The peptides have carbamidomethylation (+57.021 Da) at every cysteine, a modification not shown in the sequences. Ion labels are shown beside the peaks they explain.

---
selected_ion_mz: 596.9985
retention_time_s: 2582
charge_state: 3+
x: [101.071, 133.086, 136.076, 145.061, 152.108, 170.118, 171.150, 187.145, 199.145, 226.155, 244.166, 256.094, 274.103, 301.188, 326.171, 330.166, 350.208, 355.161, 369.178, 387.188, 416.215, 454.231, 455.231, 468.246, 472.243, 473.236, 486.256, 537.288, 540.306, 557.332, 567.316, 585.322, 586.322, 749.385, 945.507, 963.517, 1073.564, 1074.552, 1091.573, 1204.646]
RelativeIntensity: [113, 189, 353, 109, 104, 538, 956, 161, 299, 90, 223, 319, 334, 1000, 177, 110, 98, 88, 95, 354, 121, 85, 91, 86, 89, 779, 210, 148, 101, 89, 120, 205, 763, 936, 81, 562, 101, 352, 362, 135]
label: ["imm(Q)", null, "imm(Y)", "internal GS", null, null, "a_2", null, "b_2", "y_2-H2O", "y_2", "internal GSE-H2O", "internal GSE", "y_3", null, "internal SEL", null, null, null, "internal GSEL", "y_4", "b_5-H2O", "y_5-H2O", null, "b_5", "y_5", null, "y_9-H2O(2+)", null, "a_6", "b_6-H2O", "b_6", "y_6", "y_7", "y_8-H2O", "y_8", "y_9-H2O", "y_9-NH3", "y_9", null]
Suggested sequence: VVGSELIQK[hydroxyisobutyryl]YLGDGPK
Match confidence: 0.90
Other contenders: nothing close
Elemental formula: C81H133N19O26; Precursor mass error: +3.8 ppm; Matched intensity: 82%; Bond coverage: 11 of 15; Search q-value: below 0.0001; Precursor neutral mass: 1787.974 Da; Order not fixed by the main ion series: G3-E5, P15-K16

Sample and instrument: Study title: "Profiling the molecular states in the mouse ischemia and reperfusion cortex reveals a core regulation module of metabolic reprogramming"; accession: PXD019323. This sample is of Mus musculus origin. The peptides result from digestion with trypsin. MS2 spectra: HCD, acquired on Q Exactive Plus.